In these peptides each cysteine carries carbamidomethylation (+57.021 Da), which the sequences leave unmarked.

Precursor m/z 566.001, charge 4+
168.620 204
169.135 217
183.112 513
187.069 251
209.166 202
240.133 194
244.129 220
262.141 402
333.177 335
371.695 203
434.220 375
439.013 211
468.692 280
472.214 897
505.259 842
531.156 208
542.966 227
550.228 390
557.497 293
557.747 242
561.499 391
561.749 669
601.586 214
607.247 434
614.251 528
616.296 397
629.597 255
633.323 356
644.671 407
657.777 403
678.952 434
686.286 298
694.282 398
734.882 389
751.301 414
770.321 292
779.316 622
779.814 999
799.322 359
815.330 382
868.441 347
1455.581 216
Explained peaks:
- 262.141: y2 +DK
- 333.177: y3 +A
- 434.220: y4 +T
- 505.259: y5 +A
- 633.323: y6 +Q
- 472.214: b4
- 799.322: b7 +PDD
- 468.692: b8++ +H
- 550.228: b9++ +Y
- 614.251: b10++ +Q
- 657.777: b11++ +S
- 686.286: b12++ +G
- 779.316: b14++ +EG
- 244.129: y2-H2O
- 616.296: y6-NH3
- 770.321: b14-H2O++
- 561.499: precursor-H2O++++
- 561.749: precursor-NH3++++
- 187.069: internal-AD
- 779.814: b14++ 13C
ID: READPDDHYQSGEGAQATADK
Posterior probability: 99%
Chemical formula: C91H137N29O39 | Share of listed intensity explained: 58% | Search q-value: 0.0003 | Source protein: Inositol 1,4,5-trisphosphate receptor (ITPR1, A0A6J2CFP8) | Position in protein: 1931-1951 | Organism: Zalophus californianus

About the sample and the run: Sample species: Zalophus californianus. Conditions of this sample: material: cerebrospinal fluid; setting: stranded animals in rehabilitation, collected post-mortem. Protease used: trypsin. Spectra were acquired on Orbitrap Fusion Lumos.